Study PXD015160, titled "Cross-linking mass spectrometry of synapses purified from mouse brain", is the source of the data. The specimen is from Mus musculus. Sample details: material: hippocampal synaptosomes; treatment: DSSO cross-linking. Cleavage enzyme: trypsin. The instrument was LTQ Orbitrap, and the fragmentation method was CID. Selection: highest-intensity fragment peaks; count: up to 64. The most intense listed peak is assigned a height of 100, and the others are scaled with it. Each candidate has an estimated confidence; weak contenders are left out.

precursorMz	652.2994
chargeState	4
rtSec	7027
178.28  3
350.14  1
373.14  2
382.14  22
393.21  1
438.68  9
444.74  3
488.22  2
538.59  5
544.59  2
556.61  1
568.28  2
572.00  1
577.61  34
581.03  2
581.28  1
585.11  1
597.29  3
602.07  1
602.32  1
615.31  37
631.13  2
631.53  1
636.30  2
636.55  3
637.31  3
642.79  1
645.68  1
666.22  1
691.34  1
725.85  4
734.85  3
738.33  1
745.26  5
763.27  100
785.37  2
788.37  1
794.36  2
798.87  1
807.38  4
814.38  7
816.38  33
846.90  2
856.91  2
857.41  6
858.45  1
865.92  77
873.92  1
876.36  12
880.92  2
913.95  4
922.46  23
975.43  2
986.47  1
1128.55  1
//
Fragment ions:
350.14,y6-CH4SO^2
373.14,y6-H2O^2
382.14,y6^2
438.68,y7^2
488.22,y8^2
544.59,b13^3
577.61,b14^3
615.31,b15^3
636.30,parent-CH4SO^4
636.55,parent-CH4SO^4 M+1
666.22,y5
691.34,b11^2
725.85,b12-H2O^2
734.85,b12^2
745.26,y6-H2O
763.27,y6
785.37,b19^3
807.38,b13-H2O^2
814.38,b20^3
816.38,b13^2
856.91,b14-H2O^2
857.41,b14-NH3^2
865.92,b14^2
876.36,y7
913.95,b15-NH3^2
922.46,b15^2
975.43,y8
Peptide: QGLYRHPWDDISYVLPEHM(ox)SM(ox)
Probability correct: 0.90
PTMs: oxidation on M19 and oxidation on M21
Theoretical neutral mass: 2605.1730 Da
Intensity explained: 89%
Cleavages seen: 8 of 20
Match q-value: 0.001
Organism: Mus musculus
Measured neutral mass: 2605.168 Da
Order taken from the database: Q1-I11, E17-M19